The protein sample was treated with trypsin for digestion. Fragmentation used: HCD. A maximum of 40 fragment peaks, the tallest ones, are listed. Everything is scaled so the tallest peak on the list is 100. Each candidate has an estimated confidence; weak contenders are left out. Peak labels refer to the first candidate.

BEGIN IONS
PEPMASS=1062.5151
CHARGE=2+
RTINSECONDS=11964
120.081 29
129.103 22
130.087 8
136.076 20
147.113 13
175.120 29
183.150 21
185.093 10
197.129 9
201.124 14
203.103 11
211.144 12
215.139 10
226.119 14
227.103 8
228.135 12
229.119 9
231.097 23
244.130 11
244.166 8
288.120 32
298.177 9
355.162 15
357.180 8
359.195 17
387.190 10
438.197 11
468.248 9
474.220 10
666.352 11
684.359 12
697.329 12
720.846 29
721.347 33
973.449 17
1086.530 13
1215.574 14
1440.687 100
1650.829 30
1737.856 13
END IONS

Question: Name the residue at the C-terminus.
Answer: Arginine, written R.

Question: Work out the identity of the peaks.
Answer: imm(F) 120.081, imm(Y) 136.076, y(1)+ 175.120, internal PI-CO 183.150, internal SP 185.093, a(2)+ 203.103, internal PI 211.144, internal PQ 226.119, b(2)+ 231.097, internal GVS 244.130, b(3)+ 288.120, internal SPI 298.177, internal PQE 355.162, a(4)+ 359.195, b(4)+ 387.190, internal IPQE 468.248, b(5)+ 474.220, b(7)-H2O+ 666.352, b(7)+ 684.359, y(11)++ 720.846, y(11)++ isotope 721.347, y(7)+ 973.449, y(8)+ 1086.530, y(9)+ 1215.574, y(11)+ 1440.687, y(13)+ 1650.829, y(14)+ 1737.856

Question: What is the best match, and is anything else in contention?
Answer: TEGVSPIPQEIFEYLMDR, 0.99